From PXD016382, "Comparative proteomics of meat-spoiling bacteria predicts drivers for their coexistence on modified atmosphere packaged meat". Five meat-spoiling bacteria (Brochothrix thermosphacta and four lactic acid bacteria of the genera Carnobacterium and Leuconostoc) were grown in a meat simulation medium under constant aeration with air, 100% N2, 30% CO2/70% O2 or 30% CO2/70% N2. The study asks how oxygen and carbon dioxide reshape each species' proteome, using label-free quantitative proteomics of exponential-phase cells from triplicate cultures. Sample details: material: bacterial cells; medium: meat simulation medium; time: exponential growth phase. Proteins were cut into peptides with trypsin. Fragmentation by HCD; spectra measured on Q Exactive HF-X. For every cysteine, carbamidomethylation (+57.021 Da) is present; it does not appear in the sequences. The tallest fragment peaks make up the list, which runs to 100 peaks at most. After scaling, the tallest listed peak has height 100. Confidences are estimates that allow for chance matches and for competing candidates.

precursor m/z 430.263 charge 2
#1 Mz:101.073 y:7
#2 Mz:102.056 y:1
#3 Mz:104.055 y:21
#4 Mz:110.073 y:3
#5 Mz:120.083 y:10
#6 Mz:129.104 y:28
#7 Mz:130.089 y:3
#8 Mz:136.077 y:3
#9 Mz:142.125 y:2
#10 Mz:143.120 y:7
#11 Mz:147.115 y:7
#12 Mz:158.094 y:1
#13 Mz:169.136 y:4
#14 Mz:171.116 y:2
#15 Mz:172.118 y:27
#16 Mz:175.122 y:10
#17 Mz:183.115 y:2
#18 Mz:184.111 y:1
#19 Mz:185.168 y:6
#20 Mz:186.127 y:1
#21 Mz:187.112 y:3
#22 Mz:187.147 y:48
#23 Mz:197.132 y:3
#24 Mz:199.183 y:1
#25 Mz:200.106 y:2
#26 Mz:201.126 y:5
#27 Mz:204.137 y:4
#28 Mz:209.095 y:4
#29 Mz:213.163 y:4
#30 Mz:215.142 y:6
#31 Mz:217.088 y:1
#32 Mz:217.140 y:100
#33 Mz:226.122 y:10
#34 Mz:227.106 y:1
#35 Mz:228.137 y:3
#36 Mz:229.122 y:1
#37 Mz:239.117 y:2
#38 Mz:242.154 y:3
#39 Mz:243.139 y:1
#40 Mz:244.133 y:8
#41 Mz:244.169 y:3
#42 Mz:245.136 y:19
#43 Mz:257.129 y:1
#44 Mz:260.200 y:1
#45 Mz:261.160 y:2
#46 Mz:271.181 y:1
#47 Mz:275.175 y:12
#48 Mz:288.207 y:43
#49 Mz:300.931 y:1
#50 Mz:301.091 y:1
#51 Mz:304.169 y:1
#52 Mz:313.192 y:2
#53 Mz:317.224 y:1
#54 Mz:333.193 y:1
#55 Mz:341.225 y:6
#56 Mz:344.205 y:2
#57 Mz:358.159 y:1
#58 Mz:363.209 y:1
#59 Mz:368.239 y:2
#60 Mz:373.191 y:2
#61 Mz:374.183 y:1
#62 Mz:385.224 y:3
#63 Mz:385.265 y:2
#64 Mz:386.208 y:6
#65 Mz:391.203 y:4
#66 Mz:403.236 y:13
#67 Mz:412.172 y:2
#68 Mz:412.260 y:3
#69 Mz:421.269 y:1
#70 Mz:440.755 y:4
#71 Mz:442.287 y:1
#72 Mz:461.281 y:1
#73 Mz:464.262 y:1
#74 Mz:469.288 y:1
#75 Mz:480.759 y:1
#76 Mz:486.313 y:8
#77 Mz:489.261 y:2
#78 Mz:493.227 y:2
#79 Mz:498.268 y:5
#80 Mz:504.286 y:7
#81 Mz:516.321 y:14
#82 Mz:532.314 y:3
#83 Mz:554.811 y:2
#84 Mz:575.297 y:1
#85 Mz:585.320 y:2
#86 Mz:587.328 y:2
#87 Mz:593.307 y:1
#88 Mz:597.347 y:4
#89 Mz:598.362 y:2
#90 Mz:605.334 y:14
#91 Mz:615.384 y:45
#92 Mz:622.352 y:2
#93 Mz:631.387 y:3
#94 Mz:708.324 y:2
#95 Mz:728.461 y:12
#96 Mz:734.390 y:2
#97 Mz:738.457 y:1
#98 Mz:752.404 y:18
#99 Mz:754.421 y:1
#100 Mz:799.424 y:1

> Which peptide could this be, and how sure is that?
MIVLQAGK
Est. probability: 99%

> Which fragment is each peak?
imm Q = 101.073, imm M = 104.055, y1-H2O = 129.104, y1-NH3 = 130.089, y1 = 147.115, y2-H2O = 186.127, y2-NH3 = 187.112, y2 = 204.137, a2 = 217.140, b2 = 245.136, internal QAG = 257.129, y3 = 275.175, internal LQA = 313.192, internal VLQ = 341.225, b3 = 344.205, y4-H2O = 385.224, y4-NH3 = 386.208, y4 = 403.236, internal VLQA = 412.260, y5 = 516.321, y6-NH3 = 598.362